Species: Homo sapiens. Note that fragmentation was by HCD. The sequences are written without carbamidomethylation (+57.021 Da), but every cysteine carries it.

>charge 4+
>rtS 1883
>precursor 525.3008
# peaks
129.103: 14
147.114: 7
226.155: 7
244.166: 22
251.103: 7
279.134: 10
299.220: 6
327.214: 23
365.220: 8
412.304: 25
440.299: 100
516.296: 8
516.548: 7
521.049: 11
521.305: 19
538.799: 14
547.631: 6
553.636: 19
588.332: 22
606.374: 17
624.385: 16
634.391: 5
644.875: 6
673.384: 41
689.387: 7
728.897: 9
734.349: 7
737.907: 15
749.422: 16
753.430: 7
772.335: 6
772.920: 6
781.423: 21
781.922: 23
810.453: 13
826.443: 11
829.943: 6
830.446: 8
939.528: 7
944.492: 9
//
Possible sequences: {"RGLLPSEGIVHLHSETKPK": 0.99}
Modified residues: none | Calculated monoisotopic mass: 2097.1695 Da | Error: +2.2 ppm | Backbone bonds with an ion: 13 of 18 | Protein match: Testis-expressed protein 9 (TEX9, Q8N6V9) | Residues whose order the peaks leave open: R1-L3, S14-K17
Fragment matches:
- 147.114: y1
- 244.166: y2
- 689.387: y6
- 826.443: y7
- 939.528: y8
- 538.799: y9^2+
- 588.332: y10^2+
- 644.875: y11^2+
- 673.384: y12^2+
- 737.907: y13^2+
- 781.423: y14^2+
- 829.943: y15^2+
- 553.636: y15^3+
- 327.214: b3
- 440.299: b4
- 624.385: b6
- 753.430: b7
- 810.453: b8
- 129.103: y1-H2O
- 226.155: y2-H2O
- 728.897: y13-H2O^2+
- 606.374: b6-H2O
- 299.220: a3
- 412.304: a4
- 521.049: precursor-NH3^4+
- 781.922: y14^2+ iso1
- 830.446: y15^2+ iso1